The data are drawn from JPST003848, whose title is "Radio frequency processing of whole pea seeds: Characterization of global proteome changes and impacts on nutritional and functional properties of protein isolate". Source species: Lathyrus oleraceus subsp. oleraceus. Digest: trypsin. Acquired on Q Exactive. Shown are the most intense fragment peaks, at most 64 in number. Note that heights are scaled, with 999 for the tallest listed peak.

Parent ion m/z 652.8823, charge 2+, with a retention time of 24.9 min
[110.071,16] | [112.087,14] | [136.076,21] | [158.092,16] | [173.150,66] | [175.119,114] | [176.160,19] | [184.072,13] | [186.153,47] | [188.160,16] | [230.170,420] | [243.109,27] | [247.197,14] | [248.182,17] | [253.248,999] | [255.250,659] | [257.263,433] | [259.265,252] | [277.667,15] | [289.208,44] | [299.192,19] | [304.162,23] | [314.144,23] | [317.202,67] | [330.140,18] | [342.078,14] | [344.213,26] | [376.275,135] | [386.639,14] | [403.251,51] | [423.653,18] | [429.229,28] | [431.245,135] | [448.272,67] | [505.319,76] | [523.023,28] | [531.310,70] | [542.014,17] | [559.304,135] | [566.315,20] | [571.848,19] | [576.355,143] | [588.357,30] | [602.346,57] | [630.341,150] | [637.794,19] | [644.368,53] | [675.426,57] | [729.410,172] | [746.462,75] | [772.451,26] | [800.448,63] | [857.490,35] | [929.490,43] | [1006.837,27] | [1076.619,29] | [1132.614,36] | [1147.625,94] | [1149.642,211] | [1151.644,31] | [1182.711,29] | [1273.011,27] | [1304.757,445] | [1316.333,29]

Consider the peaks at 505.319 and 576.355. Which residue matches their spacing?
With a residue mass of 71.037, alanine (A) matches the gap of 71.036.

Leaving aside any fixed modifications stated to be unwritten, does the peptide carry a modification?
Yes - a TMT 6/10/11-plex tag on the N-terminus and a TMT 6/10/11-plex tag on K8.

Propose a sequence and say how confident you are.
[+229.1629]-SNQAVAEK[+229.1629] (very strong)

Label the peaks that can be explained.
cleaved tag	230.170
a1	289.208
int(NQA)	314.144
b1	317.202
y1	376.275
a2	403.251
b2	431.245
y2	505.319
a3	531.310
b3	559.304
y3	576.355
a4	602.346
b4	630.341
parent-17^2	644.368
y4	675.426
b5	729.410
y5	746.462
a6	772.451
b6	800.448
y6-17	857.490
b7	929.490
parent	1304.757